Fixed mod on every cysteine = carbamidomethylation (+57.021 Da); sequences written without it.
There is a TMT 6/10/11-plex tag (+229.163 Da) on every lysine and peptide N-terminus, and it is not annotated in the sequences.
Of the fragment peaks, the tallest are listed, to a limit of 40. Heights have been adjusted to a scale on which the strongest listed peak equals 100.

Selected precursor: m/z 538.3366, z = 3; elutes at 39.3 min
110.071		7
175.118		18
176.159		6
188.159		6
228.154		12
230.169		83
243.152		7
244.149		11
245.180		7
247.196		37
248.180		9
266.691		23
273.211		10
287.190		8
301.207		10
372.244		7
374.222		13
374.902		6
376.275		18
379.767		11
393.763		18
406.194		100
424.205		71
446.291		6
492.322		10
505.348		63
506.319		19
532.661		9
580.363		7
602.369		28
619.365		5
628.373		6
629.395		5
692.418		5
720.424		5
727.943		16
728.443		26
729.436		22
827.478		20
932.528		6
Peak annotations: 376.275 is y1 +K | 602.369 is y3 +PE | 827.478 is y5 +PQ | 301.207 is b1 +A | 372.244 is b2 +A | 393.763 is b4(2+) +GK | 506.319 is b6(2+) +PQ | 619.365 is b8(2+) +PE | 273.211 is a1 | 532.661 is parent-NH3(3+) | 230.169 is tag ion
Possible peptides:
#1 AAGKPQPEK (secure)
Mods: only the fixed ones
Formula: C64[13C]12H128N15[15N]3O19
Calculated monoisotopic mass: 1611.9917 Da
Mass error: -2.3 ppm
Explained intensity: 30%
From protein: Caspase recruitment domain family, member 6 (Card6, E9PWH2)
Position in protein: 847-855
Taxon: Mus musculus

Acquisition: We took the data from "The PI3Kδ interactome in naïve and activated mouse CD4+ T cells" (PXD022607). Material from Mus musculus was analysed. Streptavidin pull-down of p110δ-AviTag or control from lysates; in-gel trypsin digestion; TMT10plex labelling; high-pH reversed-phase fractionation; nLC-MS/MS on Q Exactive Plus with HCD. Sample details: material: CD4+ T cell blasts; extract: streptavidin affinity purification; mixed: p110δ-AviTag vs control pull-down, unstimulated vs TCR-stimulated. Proteins were proteolysed with trypsin. The spectra come from Q Exactive Plus, and fragmentation was by HCD.